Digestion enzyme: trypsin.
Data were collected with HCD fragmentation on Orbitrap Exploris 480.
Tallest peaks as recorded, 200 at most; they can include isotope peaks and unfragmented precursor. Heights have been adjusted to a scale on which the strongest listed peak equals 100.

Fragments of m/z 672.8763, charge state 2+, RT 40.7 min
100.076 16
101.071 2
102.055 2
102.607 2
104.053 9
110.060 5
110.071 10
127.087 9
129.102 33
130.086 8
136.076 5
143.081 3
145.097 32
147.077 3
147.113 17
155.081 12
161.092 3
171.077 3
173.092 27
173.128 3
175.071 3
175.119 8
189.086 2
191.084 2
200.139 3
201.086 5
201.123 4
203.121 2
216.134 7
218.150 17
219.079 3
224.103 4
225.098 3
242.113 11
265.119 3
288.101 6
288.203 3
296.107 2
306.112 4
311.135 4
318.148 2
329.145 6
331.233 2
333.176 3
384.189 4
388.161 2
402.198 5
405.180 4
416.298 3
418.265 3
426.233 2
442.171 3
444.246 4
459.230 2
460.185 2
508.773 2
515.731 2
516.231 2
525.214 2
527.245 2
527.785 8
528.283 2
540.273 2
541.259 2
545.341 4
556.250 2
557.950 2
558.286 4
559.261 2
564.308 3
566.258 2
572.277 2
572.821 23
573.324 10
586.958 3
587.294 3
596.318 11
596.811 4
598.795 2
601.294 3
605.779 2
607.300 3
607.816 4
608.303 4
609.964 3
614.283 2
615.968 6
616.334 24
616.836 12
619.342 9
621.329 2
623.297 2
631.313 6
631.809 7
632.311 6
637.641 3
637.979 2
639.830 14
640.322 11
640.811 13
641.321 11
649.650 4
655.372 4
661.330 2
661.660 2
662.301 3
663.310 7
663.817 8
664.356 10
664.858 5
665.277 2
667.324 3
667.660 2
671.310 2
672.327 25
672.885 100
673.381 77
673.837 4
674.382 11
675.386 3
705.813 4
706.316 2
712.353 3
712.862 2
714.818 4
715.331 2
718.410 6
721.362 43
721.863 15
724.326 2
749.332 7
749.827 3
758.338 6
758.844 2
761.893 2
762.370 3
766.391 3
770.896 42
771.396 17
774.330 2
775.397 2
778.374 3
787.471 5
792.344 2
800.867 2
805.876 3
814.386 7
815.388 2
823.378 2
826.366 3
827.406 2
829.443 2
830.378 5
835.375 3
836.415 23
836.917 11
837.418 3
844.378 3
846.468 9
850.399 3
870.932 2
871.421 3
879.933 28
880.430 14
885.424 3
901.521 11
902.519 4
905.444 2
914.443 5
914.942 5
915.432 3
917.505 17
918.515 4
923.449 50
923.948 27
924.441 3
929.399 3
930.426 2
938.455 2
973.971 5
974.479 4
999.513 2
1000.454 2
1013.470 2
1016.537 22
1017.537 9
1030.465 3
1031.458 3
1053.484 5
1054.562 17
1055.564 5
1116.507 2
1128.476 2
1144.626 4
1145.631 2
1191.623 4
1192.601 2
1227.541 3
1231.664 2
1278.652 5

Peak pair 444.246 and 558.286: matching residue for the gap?
The gap comes to 114.040. The residue that fits is asparagine (N), residue mass 114.043.

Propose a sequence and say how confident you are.
* LSKDNIEEKLR | confident, 99%

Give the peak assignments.
175.119 is y(1), 288.203 is y(2), 416.298 is y(3), 545.341 is y(4), 787.471 is y(6), 901.521 is y(7), 1016.537 is y(8), 508.773 is y(8)++, 1144.626 is y(9), 572.821 is y(9)++, 1231.664 is y(10), 616.334 is y(10)++, 201.123 is b(2), 444.246 is b(4), 558.286 is b(5), 999.513 is y(8)-NH3, 564.308 is y(9)-NH3++, 607.816 is y(10)-NH3++, 426.233 is b(4)-H2O, 540.273 is b(5)-H2O, 541.259 is b(5)-NH3, 173.128 is a(2), 664.356 is precursor-NH3++, 102.055 is immonium E, 573.324 is y(9)++ M+1, 616.836 is y(10)++ M+1, 664.858 is precursor-NH3++ M+1, 902.519 is y(7) M+1, 1017.537 is y(8) M+1, 1145.631 is y(9) M+1
Likely also present: ATSSMVYSHHAQVSNSIAK/3 at m/z 673.33, with 147.113 is y(1), 173.092 is b(2), 218.150 is y(2), 331.233 is y(3), 418.265 is y(4), 619.342 is y(6), 718.410 is y(7), 846.468 is y(8), 917.505 is y(9), 1054.562 is y(10), 1191.623 is y(11), 1278.652 is y(12)